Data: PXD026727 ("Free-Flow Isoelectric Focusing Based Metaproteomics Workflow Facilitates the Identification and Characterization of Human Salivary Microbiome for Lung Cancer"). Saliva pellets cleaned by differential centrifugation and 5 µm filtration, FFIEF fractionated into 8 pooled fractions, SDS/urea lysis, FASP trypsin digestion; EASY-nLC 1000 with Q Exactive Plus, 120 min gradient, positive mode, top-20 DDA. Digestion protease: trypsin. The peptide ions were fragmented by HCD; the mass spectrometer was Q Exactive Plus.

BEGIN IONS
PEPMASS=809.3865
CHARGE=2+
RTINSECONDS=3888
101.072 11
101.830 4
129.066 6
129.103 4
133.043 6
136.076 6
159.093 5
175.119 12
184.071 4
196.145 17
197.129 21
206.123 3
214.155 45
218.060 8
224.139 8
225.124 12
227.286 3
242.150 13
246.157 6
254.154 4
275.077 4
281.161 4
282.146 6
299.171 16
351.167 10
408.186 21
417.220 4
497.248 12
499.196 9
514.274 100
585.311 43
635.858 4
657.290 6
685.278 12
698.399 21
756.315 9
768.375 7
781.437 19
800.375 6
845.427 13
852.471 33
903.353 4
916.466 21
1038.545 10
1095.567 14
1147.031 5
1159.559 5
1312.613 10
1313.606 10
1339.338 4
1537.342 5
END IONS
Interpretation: QLGC(+57.02)GWAM(+15.99)LAPGNAR - very strong
Chemical formula: C68H108N22O20S2 | Precursor error: +2.0 ppm | Explained intensity: 79% | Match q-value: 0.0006 | Measured neutral mass: 1616.758 Da
Peak labels: [(514.274, "y5"), (214.155, "a2"), (585.311, "y6"), (852.471, "y9-CH4SO"), (916.466, "y9"), (698.399, "y7"), (781.437, "y8-CH4SO"), (299.171, "b3"), (1095.567, "y11-CH4SO"), (845.427, "y8"), (242.150, "b2"), (685.278, "b6-NH3"), (225.124, "b2-NH3"), (175.119, "y1"), (497.248, "y5-NH3"), (101.072, "a1"), (1038.545, "y10-CH4SO"), (1313.606, "y13-CH4SO 13C"), (1312.613, "y13-CH4SO"), (756.315, "b7-NH3"), (499.196, "b5-NH3"), (224.139, "b2-H2O"), (218.060, "internal GC(+57.02)"), (133.043, "C(cam) immonium"), (800.375, "prec-H2O^2"), (282.146, "b3-NH3"), (246.157, "y2"), (1159.559, "y11"), (159.093, "W immonium"), (903.353, "b8-NH3"), (281.161, "b3-H2O"), (275.077, "internal GC(+57.02)G"), (417.220, "y4")]